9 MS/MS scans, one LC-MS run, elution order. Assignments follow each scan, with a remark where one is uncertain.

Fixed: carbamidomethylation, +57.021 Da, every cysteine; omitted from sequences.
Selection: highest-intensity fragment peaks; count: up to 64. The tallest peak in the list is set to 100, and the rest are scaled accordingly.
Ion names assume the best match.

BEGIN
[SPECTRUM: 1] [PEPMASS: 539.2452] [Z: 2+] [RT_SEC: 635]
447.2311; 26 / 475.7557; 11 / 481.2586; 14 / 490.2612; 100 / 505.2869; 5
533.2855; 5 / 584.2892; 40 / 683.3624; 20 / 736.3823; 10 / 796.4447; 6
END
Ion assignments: 447.2311 y5; 584.2892 y6 +H; 683.3624 y7 +V; 796.4447 y8 +L; 533.2855 b6-98; 490.2612 precursor-98^2
Proposed peptide: S(+79.97)GGLVHSGGAR (high)
Chemical formula: C40H69N16O17P | Cleavages seen: 4 of 10

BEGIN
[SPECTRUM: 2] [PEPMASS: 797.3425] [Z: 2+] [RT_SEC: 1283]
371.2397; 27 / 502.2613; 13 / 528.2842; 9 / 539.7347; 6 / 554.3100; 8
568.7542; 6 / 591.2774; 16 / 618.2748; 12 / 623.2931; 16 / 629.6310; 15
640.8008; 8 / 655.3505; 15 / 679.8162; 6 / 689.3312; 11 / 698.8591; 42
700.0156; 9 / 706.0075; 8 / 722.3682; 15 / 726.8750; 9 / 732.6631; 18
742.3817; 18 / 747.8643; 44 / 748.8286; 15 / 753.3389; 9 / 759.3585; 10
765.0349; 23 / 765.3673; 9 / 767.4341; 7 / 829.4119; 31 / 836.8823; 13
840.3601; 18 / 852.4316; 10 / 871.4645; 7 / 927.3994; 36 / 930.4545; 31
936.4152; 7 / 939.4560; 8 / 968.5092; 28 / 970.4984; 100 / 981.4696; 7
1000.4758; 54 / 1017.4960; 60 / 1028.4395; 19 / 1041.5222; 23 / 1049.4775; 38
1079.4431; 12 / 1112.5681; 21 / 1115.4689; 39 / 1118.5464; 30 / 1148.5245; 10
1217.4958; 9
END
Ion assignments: 371.2397 y3 +PVR; 840.3601 y8; 927.3994 y9 +S; 1028.4395 y10 +T; 1115.4689 y11 +S; 655.3505 y7-98; 742.3817 y8-98; 829.4119 y9-98; 930.4545 y10-98; 1017.4960 y11-98; 1118.5464 y12-98
Proposed peptide: VDYTSTSSTGGS(+79.97)PVR (high)
Chemical formula: C62H101N18O29P | Cleavages seen: 5 of 14

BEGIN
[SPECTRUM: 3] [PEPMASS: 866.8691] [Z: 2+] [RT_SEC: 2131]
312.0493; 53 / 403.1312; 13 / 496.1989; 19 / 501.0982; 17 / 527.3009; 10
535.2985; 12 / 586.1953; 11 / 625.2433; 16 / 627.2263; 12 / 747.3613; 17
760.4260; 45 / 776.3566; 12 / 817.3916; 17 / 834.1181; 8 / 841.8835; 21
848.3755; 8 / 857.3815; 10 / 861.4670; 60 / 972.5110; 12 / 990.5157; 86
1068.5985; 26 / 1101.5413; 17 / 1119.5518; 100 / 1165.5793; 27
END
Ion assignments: 760.4260 y8; 861.4670 y9 +T; 990.5157 y10 +E; 1119.5518 y11 +E; 501.0982 b4; 972.5110 y10-18; 1101.5413 y11-18; 403.1312 b4-98
Proposed peptide: MS(+79.97)SDLEETAGSTSIPK (low) or MSS(+79.97)DLEETAGSTSIPK (very low)
Localization is not certain.

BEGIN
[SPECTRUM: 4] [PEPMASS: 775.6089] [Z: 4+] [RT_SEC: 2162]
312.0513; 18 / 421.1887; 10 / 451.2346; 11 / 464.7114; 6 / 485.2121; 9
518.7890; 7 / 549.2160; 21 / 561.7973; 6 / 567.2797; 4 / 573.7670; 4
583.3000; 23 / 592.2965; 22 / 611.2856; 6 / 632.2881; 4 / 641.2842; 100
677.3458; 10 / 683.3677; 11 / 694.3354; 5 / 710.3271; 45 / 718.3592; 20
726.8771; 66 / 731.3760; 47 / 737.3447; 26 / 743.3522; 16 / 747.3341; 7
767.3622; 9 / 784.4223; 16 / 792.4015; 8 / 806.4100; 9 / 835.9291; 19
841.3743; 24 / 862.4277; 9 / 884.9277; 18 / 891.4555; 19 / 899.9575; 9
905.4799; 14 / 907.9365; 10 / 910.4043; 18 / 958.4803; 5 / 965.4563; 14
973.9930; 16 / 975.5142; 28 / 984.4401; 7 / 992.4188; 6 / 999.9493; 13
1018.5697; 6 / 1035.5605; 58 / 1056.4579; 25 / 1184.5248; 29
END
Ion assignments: 1035.5605 y9; 884.9277 y15^2; 485.2121 b4; 710.3271 b6 +PQ; 841.3743 b7 +M; 421.1887 b7^2; 464.7114 b8^2 +S; 1056.4579 b9 +Q; 1184.5248 y10-18; 835.9291 y15-98^2; 899.9575 y16-98^2; 910.4043 b8-18
Proposed peptide: M(+15.99)IHSPQMSQFQSLTHQS(+79.97)PPQQNVQPK (moderate) or M(+15.99)IHSPQMSQFQS(+79.97)LTHQSPPQQNVQPK (very low) or M(+15.99)IHSPQMSQFQSLT(+79.97)HQSPPQQNVQPK (very low)
Localization is not certain.

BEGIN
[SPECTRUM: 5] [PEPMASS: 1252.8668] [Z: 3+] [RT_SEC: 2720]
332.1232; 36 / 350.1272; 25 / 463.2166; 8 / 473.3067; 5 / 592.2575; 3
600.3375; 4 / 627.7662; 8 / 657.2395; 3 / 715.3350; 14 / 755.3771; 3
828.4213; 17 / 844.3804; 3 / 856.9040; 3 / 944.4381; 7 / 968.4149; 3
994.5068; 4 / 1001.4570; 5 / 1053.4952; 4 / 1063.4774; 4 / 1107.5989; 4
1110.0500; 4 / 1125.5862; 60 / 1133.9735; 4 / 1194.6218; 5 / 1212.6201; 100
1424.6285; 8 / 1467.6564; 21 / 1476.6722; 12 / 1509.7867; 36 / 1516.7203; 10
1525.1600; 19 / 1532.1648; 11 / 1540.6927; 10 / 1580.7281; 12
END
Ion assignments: 715.3350 y6; 828.4213 y7 +L; 1125.5862 y10 +PSI; 1212.6201 y11 +S; 1509.7867 y14 +PSI; 944.4381 y17^2 +PNS(+79.97); 463.2166 b4; 592.2575 b5 +E; 332.1232 b3-18
Proposed peptide: DSFIENS(+79.97)SSNCTSGSSKPNS(+79.97)PSISPSILSNTEHK as its M+1 isotope (very low) or DSFIENSS(+79.97)SNCTSGSSKPNS(+79.97)PSISPSILSNTEHK as its M+1 isotope (very low) or DSFIENSSSNCTSGSS(+79.97)KPNS(+79.97)PSISPSILSNTEHK as its M+1 isotope (very low) or DSFIENSSS(+79.97)NCTSGSSKPNS(+79.97)PSISPSILSNTEHK as its M+1 isotope (very low)
Localization is not certain.

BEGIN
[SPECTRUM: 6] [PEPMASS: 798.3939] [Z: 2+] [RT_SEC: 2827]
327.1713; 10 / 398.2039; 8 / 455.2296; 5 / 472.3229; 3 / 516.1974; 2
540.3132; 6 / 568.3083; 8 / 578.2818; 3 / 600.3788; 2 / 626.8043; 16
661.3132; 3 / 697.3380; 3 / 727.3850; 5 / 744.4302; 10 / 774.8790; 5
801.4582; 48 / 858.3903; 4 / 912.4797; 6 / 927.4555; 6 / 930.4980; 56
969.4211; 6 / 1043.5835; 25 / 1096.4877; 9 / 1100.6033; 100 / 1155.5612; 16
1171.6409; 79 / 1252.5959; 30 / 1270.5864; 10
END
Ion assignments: 472.3229 y4; 600.3788 y5 +Q; 744.4302 y7 +GS; 801.4582 y8 +G; 930.4980 y9 +E; 1043.5835 y10 +L; 1100.6033 y11 +G; 1171.6409 y12 +A; 912.4797 y9-18; 398.2039 b5-98; 568.3083 b7-98
Proposed peptide: S(+79.97)GSIAGLEGGSQLALR (low) or SGS(+79.97)IAGLEGGSQLALR (low)
Localization is not certain.

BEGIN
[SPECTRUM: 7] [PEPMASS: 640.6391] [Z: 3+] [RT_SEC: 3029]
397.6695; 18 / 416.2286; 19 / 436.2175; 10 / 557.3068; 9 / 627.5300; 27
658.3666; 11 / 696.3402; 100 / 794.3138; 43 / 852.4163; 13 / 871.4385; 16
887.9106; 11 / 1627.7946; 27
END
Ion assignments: 416.2286 y4; 794.3138 y8; 397.6695 y8^2; 557.3068 b5; 871.4385 b8 +EQG; 696.3402 y8-98; 852.4163 y10-98
Proposed peptide: CLLGIEQGVGVPGGS(+79.97)PGSR (high)
Chemical formula: C77H131N24O29PS | Cleavages seen: 4 of 18

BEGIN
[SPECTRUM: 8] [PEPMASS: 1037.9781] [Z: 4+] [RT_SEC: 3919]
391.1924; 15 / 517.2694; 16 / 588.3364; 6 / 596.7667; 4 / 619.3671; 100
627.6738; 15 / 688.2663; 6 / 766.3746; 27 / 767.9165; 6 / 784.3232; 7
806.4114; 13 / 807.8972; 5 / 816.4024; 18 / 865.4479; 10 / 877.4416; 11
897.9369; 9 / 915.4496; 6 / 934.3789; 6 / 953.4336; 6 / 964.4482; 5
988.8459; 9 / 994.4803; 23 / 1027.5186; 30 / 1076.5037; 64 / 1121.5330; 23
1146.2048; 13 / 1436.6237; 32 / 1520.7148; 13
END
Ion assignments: 619.3671 y5; 816.4024 y14^2; 897.9369 y15^2 +Y; 1076.5037 y18^2 +PME; 807.8972 y14-17^2; 1027.5186 y18-98^2
Proposed peptide: LQFQVPEGLCASS(+79.97)PTLTSPMEYPSPVNSLHT(+79.97)PPLHR as its M+1 isotope (very low) or LQFQVPEGLCASS(+79.97)PTLTSPMEYPS(+79.97)PVNSLHTPPLHR as its M+1 isotope (very low) or LQFQVPEGLCASSPTLTS(+79.97)PMEYPSPVNSLHT(+79.97)PPLHR as its M+1 isotope (very low) or LQFQVPEGLCASSPTLTS(+79.97)PMEYPS(+79.97)PVNSLHTPPLHR as its M+1 isotope (very low)
Localization is not certain.

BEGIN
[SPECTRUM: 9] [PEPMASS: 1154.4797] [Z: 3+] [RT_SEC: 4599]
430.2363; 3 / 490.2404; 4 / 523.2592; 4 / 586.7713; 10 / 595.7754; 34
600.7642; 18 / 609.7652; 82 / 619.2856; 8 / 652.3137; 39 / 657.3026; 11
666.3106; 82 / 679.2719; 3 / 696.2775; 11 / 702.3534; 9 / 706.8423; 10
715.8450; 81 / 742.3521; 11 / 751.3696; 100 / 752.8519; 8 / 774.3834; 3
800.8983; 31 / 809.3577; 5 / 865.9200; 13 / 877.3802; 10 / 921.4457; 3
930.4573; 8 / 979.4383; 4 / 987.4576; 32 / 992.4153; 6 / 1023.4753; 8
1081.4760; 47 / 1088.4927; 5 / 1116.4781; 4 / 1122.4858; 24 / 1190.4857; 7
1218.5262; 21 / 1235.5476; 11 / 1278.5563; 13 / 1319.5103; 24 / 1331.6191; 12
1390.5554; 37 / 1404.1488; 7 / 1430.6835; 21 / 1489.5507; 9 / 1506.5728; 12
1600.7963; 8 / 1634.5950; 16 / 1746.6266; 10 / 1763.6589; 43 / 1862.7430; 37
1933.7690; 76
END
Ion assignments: 619.2856 y5; 877.3802 y7 +EE; 992.4153 y8 +D; 1190.4857 y10-98; 1319.5103 y11-98; 1390.5554 y12-98; 1634.5950 y14-98; 1763.6589 y15-98; 1862.7430 y16-98; 1933.7690 y17-98; 600.7642 b12-17^2; 657.3026 b13-17^2; 706.8423 b14-17^2; 742.3521 b15-17^2
Proposed peptide: CGSGPVHISGQHLVAVEEDAES(+79.97)EDEEEEDVK as its M+1 isotope (high)
Chemical formula: C138H215N38O62PS | Cleavages seen: 3 of 30

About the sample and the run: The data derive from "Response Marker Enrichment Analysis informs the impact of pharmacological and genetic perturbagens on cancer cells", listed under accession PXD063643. Source organism: Homo sapiens. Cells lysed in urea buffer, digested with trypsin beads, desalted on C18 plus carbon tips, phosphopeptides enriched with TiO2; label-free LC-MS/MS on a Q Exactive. Sample details: strain: P31/FUJ; material: acute myeloid leukaemia cell line cells; health: acute myeloid leukaemia; treatment: cytarabine; dose: 2 µM; time: 2 h; extract: phosphopeptide enrichment (TiO2). Digestion of the proteins employed trypsin. Measurements were performed with Q Exactive as the instrument.